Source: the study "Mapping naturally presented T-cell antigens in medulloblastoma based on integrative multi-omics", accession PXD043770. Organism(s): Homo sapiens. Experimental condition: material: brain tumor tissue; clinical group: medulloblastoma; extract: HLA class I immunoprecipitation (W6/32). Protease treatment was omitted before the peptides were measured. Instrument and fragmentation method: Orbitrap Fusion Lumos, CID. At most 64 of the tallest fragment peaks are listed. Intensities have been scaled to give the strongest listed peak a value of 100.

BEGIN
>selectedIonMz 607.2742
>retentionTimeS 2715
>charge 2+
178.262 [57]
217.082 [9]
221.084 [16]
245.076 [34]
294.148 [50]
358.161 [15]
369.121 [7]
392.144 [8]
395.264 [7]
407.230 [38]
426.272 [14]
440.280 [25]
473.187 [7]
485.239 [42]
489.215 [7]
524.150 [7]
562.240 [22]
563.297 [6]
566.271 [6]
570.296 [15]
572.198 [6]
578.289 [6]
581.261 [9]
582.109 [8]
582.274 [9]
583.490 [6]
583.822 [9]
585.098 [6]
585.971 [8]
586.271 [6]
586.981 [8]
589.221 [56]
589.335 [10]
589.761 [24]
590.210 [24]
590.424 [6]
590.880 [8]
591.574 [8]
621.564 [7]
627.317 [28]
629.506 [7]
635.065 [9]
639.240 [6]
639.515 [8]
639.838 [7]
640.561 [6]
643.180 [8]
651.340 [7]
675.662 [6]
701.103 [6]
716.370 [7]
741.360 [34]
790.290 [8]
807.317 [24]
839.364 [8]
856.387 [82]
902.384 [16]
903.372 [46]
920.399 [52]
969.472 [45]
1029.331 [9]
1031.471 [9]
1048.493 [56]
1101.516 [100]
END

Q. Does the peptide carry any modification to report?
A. Yes, report oxidation on M10.

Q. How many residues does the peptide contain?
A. The peptide has 10 residues.

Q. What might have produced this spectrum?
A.
* DEIDNGYLKM[Oxidation] (prob. 99%)

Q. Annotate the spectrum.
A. a2 = 217.08 | b2 = 245.08 | y2 = 294.15 | b3 = 358.16 | y3 = 407.23 | b4 = 473.19 | y8++ = 485.24 | y4 = 570.30 | y5 = 627.32 | y6 = 741.36 | b7-NH3 = 790.29 | b7 = 807.32 | y7-NH3 = 839.36 | y7 = 856.39 | b8-H2O = 902.38 | b8-NH3 = 903.37 | b8 = 920.40 | y8 = 969.47 | b9-NH3 = 1031.47 | b9 = 1048.49

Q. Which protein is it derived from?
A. Peroxisomal acyl-coenzyme A oxidase 1 (ACOX1, Q15067), residues 233 to 242.

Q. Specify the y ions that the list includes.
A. y2, y3, y4, y5, y6, y7 and y8.

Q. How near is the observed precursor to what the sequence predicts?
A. The mass error is +0.5 ppm, as the calculated m/z is 607.2739.

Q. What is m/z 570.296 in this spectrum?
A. The m/z 570.296 peak is y4, meaning the last 4 residues (YLKM), charge 1+.